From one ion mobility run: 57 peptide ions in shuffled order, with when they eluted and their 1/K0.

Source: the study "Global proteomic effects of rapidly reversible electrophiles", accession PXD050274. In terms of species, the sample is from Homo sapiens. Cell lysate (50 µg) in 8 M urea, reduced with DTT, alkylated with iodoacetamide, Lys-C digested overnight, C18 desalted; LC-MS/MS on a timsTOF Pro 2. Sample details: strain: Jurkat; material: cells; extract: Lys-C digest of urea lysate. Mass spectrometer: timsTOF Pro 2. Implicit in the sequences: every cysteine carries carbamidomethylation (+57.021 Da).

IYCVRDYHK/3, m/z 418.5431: 17.4 min, 1/K0 0.713
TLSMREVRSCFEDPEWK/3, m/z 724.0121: 31.7 min, 1/K0 0.916
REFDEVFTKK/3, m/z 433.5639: 22.8 min, 1/K0 0.731
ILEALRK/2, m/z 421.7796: 19.1 min, 1/K0 0.799
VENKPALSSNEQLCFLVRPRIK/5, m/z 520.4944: 30.9 min, 1/K0 0.841
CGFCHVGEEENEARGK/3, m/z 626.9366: 17.8 min, 1/K0 0.875
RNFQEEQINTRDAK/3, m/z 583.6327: 17.2 min, 1/K0 0.865
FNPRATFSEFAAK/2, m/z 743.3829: 31.8 min, 1/K0 1.033
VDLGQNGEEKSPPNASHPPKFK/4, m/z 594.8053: 21.3 min, 1/K0 0.920
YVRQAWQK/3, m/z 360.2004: 16.9 min, 1/K0 0.714
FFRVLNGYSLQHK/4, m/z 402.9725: 29.5 min, 1/K0 0.740
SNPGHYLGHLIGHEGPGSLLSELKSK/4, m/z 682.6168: 33.7 min, 1/K0 0.948
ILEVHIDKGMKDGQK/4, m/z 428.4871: 21.7 min, 1/K0 0.759
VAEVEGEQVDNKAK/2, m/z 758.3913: 16.2 min, 1/K0 1.050
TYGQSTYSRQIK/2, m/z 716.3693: 17.8 min, 1/K0 0.999
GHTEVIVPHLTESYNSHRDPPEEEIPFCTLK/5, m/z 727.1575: 32.9 min, 1/K0 0.977
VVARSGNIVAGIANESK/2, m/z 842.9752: 25.4 min, 1/K0 1.093
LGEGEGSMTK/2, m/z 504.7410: 16.8 min, 1/K0 0.826
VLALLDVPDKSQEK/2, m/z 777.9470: 31.6 min, 1/K0 1.078
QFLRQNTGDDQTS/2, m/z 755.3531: 20.0 min, 1/K0 0.979
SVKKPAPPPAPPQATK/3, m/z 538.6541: 16.2 min, 1/K0 0.902
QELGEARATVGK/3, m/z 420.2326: 17.4 min, 1/K0 0.775
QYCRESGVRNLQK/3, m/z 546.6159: 15.0 min, 1/K0 0.832
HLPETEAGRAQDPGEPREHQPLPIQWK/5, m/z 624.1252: 26.5 min, 1/K0 0.964
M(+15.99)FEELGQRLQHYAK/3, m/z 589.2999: 27.6 min, 1/K0 0.861
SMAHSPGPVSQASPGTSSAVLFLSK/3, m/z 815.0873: 33.5 min, 1/K0 0.959
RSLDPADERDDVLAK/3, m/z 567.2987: 22.6 min, 1/K0 0.895
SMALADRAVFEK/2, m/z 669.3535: 27.6 min, 1/K0 0.991
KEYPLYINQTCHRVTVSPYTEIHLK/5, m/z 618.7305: 30.2 min, 1/K0 0.926
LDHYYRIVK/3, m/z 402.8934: 20.6 min, 1/K0 0.718
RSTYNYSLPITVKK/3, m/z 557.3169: 26.7 min, 1/K0 0.873
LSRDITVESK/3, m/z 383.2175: 18.2 min, 1/K0 0.723
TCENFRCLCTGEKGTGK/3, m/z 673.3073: 19.8 min, 1/K0 0.911
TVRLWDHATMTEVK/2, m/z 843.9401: 27.2 min, 1/K0 1.074
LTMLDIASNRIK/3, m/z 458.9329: 33.6 min, 1/K0 0.799
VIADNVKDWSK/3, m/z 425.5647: 24.3 min, 1/K0 0.778
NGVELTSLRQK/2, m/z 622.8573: 22.7 min, 1/K0 0.946
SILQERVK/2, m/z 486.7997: 19.9 min, 1/K0 0.858
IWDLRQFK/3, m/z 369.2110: 32.5 min, 1/K0 0.711
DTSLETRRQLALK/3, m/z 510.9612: 21.8 min, 1/K0 0.788
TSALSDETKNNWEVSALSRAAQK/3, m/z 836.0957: 29.9 min, 1/K0 1.067
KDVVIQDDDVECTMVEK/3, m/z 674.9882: 27.3 min, 1/K0 0.891
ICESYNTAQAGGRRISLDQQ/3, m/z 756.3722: 24.6 min, 1/K0 0.899
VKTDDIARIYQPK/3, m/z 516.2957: 24.6 min, 1/K0 0.863
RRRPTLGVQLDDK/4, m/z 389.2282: 19.2 min, 1/K0 0.706
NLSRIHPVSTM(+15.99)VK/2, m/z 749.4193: 19.3 min, 1/K0 1.029
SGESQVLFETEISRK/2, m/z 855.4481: 29.4 min, 1/K0 1.107
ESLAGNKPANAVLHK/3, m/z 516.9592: 19.3 min, 1/K0 0.824
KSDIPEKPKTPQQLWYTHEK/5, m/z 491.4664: 23.2 min, 1/K0 0.824
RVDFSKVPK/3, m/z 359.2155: 19.9 min, 1/K0 0.742
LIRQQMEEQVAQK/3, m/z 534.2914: 20.2 min, 1/K0 0.807
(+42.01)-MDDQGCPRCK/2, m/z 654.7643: 17.0 min, 1/K0 0.918
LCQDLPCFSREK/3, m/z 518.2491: 26.2 min, 1/K0 0.800
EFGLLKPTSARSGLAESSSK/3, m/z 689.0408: 27.0 min, 1/K0 0.961
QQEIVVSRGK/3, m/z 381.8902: 16.3 min, 1/K0 0.710
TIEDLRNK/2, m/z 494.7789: 17.1 min, 1/K0 0.846
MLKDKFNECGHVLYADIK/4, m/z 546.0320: 27.8 min, 1/K0 0.911